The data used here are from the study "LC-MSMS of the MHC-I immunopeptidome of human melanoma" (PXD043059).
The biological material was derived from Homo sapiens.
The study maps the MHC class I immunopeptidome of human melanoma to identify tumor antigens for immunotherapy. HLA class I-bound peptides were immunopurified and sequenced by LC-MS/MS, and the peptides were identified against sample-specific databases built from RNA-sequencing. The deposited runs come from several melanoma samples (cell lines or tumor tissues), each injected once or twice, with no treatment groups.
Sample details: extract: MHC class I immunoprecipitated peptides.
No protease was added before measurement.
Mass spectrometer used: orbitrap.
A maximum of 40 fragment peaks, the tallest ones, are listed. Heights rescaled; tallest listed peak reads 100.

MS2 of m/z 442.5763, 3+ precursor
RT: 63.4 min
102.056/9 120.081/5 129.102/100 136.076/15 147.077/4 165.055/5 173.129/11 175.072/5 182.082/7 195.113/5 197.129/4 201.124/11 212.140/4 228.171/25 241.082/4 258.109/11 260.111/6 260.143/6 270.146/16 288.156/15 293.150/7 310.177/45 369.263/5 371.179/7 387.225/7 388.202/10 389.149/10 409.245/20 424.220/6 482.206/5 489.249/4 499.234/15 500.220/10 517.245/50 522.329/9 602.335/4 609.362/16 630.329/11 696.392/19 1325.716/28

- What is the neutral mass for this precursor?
  Computed: 1324.707 Da. Method: (m/z − 1.00728) × 3.

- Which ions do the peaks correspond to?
  182.08 is y1, 310.18 is y2, 409.25 is y3, 522.33 is y4, 609.36 is y5, 696.39 is y6, 260.14 is b2, 388.20 is b3, 517.25 is b4, 630.33 is b5, 293.15 is y2-NH3, 147.08 is y2-NH3²⁺, 371.18 is b3-NH3, 499.23 is b4-H2O, 500.22 is b4-NH3, 489.25 is a4, 602.34 is a5, 1325.72 is precursor, 173.13 is internal IS-CO, 175.07 is internal SS, 201.12 is internal IS, 228.17 is internal VK, 258.11 is internal QE, 270.15 is internal ISS-H2O, 288.16 is internal ISS, 387.23 is internal SSLV, 389.15 is internal MQE, 102.06 is Imm-E, 136.08 is Imm-Y

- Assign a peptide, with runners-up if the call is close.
  KMQEISSLVKY - 99%